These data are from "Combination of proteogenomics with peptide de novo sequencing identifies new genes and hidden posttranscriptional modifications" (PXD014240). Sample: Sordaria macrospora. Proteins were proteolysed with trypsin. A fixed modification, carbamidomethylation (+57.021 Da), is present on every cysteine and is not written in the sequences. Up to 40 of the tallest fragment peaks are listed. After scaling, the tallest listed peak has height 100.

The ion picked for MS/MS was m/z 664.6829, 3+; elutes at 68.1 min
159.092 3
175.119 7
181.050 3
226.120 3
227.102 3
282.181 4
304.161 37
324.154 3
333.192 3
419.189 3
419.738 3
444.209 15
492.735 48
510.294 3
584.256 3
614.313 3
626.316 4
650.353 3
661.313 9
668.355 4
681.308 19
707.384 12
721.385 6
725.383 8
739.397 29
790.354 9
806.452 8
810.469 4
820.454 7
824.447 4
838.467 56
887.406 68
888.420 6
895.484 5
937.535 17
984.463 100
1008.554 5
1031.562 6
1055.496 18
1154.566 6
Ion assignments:
mz,ion
984.463,y_8
887.406,y_7
838.467,b_9
492.735,y_8^2
304.161,y_2
739.397,b_8
681.308,int. PPEIED
1055.496,y_9
937.535,b_10
444.209,y_7^2
661.313,y_5
790.354,y_6
820.454,b_9-H2O
175.119,y_1
721.385,b_8-H2O
1154.566,y_10
668.355,b_7
810.469,a_9
282.181,int. PLA
227.102,int. PE
510.294,b_5
419.189,y_3
324.154,int. PPE
584.256,int. PEIED
650.353,b_7-H2O
Assignment: IPLADGTAVVAPPEIEDER
ID confidence: confident, 99%
Other possibilities: none
PTMs: none; Chemical formula: C87H142N22O31; Theoretical neutral mass: 1991.0211 Da; Precursor mass error: +2.9 ppm; Intensity explained: 86%; Backbone bonds with an ion: 12 of 18; Species: Sordaria macrospora; Neutral mass: 1991.027 Da